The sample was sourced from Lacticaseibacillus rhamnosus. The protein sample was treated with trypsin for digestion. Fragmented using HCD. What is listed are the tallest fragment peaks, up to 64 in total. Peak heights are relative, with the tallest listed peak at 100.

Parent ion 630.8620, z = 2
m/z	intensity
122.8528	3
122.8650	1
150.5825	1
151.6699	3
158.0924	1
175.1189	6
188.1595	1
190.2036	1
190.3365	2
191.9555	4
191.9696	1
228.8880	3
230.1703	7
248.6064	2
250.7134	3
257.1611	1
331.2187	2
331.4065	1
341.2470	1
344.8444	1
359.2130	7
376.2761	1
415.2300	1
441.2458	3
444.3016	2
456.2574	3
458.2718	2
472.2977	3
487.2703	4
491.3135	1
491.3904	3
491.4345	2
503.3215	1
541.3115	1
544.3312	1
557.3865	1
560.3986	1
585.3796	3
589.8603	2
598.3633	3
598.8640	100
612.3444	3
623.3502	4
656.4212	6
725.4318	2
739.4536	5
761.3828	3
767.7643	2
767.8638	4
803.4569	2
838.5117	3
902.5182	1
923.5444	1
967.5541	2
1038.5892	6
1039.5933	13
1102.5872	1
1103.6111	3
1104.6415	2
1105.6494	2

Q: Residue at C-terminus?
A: Arginine, written R.

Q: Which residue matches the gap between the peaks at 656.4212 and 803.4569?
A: The spacing comes out at 147.0357. That corresponds to methionine (M) with oxidation, residue mass 147.0354.

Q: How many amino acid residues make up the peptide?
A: 9 residues.

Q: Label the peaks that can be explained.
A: 175.1189: y1+ +R; 458.2718: y4+ +PSV; 902.5182: y8+; 359.2130: b1+ +(+229.16)-E; 472.2977: b2+ +I; 585.3796: b3+ +L; 656.4212: b4+ +A; 803.4569: b5+ +M(+15.99); 158.0924: y1-NH3+; 257.1611: y2-NH3+; 441.2458: y4-NH3+; 541.3115: y5-CH4SO+; 612.3444: y6-CH4SO+; 725.4318: y7-CH4SO+; 838.5117: y8-CH4SO+; 739.4536: b5-CH4SO+; 923.5444: b7-CH4SO+; 331.2187: a1+; 444.3016: a2+; 557.3865: a3+; 598.8640: parent-CH4SO++; 230.1703: intact tag

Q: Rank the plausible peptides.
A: (+229.16)-EILAM(+15.99)PSVR
Confidence: 0.99

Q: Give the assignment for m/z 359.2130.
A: The signal at m/z 359.2130 is annotated b1+: the first residue (E), charge 1+.